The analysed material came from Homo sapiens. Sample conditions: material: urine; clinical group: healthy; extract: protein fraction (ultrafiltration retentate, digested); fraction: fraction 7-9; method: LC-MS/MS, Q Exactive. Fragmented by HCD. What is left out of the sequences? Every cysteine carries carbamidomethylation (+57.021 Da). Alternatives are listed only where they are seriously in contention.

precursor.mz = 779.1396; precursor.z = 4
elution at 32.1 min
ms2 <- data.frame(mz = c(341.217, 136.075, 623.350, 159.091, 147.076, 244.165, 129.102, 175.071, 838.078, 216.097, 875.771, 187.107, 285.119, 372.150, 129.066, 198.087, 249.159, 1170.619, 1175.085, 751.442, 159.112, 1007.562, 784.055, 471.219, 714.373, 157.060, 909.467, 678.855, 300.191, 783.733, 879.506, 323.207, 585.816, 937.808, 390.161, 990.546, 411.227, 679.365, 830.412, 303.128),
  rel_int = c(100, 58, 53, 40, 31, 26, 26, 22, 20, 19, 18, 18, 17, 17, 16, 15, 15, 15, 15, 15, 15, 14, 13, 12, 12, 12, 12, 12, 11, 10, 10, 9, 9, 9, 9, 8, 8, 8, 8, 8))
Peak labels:
  244.165 y2
  341.217 y3
  623.350 y6
  751.442 y7
  879.506 y8
  1007.562 y9
  1170.619 y10
  585.816 y10++
  678.855 y11++
  714.373 y12++
  909.467 y15++
  1175.085 y20++
  838.078 y21+++
  875.771 y22+++
  937.808 y24+++
  175.071 b2
  303.128 b3
  390.161 b4
  129.102 y1-H2O
  323.207 y3-H2O
  157.060 b2-H2O
  285.119 b3-H2O
  372.150 b4-H2O
  471.219 b5-H2O
  147.076 a2
  159.112 int SV-CO
  187.107 int SV
  198.087 int SQ-H2O
  216.097 int SQ
  300.191 int SVL
  136.075 imm Y
  159.091 imm W
ID: SSQSVLYSSNN(deam)KNYLAWYQQKPGQPPK - 0.45; or SSQSVLYSSN(deam)NKNYLAWYQQKPGQPPK - 0.45
Precursor neutral mass: 3112.529 Da